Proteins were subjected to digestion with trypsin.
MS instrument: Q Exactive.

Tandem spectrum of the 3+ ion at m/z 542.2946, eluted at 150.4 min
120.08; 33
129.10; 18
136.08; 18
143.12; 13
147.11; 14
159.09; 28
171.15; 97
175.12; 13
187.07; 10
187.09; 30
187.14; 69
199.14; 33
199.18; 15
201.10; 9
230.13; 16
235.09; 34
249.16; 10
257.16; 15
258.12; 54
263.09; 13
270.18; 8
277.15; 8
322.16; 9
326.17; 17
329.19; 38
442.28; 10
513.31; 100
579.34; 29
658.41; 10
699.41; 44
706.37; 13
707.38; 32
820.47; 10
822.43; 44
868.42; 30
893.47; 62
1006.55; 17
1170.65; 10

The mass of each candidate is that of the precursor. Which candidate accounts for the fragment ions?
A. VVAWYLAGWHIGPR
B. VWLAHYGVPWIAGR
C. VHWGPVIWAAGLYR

(A)
Number of matched b and y ions: 9 for A, 1 for B and 2 for C.

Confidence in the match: high, 99%
Peak assignments: a2+ = 171.15 | y8+ = 893.47 | y7+ = 822.43 | y3+ = 329.19 | b2+ = 199.14 | y5+ = 579.34 | imm W = 159.09 | imm Y = 136.08 | y9+ = 1006.55 | y1+ = 175.12 | y4+ = 442.28 | b3+ = 270.18